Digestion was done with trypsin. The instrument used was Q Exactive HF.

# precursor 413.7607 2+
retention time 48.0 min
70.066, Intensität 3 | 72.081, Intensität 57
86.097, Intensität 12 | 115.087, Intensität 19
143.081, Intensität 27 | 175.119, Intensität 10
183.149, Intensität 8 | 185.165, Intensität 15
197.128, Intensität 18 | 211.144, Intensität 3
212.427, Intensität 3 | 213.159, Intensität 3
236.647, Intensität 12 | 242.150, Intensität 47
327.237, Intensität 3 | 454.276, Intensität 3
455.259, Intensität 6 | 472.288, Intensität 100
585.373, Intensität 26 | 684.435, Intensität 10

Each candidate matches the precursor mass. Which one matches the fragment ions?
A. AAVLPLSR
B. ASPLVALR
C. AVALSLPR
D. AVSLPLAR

AAVLPLSR (A). For the b and y ions, the match counts are 7 for A, 1 for B, 5 for C and 1 for D.

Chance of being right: 0.99
Assignments: 175.119 is y1 | 472.288 is y4 | 236.647 is y4 2+ | 585.373 is y5 | 684.435 is y6 | 143.081 is b2 | 242.150 is b3 | 454.276 is y4-H2O | 455.259 is y4-NH3 | 115.087 is a2 | 183.149 is int(LP-CO) | 185.165 is int(VL-CO) | 211.144 is int(LP) | 213.159 is int(VL) | 70.066 is imm P | 72.081 is imm V | 86.097 is imm L/I